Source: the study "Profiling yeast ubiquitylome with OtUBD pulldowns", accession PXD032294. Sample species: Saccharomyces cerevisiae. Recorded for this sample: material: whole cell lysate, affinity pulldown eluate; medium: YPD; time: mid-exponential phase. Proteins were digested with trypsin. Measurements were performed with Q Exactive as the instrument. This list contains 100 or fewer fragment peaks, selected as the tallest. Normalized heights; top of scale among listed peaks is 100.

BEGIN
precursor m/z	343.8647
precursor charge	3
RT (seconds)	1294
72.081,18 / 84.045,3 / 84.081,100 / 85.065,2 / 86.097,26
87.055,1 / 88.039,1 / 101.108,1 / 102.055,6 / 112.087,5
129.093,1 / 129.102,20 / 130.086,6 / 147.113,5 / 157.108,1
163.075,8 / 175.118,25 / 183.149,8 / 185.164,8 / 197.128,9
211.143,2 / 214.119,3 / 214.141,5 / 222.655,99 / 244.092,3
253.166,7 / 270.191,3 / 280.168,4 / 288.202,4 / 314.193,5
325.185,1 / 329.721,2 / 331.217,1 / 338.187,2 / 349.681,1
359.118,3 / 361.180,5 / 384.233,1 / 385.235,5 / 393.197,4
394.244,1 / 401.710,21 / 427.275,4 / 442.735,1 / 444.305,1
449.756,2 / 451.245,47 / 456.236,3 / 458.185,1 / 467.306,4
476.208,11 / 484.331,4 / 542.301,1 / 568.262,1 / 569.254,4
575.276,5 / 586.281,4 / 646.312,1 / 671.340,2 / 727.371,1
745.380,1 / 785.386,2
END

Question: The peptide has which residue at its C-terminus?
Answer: R, that is, arginine.

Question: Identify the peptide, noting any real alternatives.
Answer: KVNEDIRR
Probability correct: 99%
Lower-ranked matches: -

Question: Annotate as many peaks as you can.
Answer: 84.081 (imm. K-NH3), 222.655 (y3++), 451.245 (y7++), 86.097 (imm. L/I), 175.118 (y1), 401.710 (y6++), 72.081 (imm. V), 102.055 (imm. E), 112.087 (imm. R-NH3), 314.193 (y2-NH3), 214.141 (y3-NH3++), 280.168 (y4++), 586.281 (b5), 569.254 (b5-NH3), 393.197 (y6-NH3++), 427.275 (y3-NH3), 244.092 (NE internal), 359.118 (NED internal), 270.191 (IR internal), 84.045 (imm. E-H2O), 214.119 (VN internal), 671.340 (y5-NH3), 785.386 (y6-NH3), 211.143 (b2-NH3), 338.187 (precursor-NH3+++), 458.185 (VNED internal), 325.185 (b3-NH3), 331.217 (y2), 542.301 (y4-NH3), 87.055 (imm. N), 88.039 (imm. D), 157.108 (y1-H2O), 442.735 (y7-NH3++), 444.305 (y3), 101.108 (a1)

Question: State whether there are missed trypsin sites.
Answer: Cleavage was missed after K1 and R7, for a total of 2.

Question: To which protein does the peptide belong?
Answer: Ribosome biogenesis protein MAK21 (MAK21, Q12176), residues 47 to 54.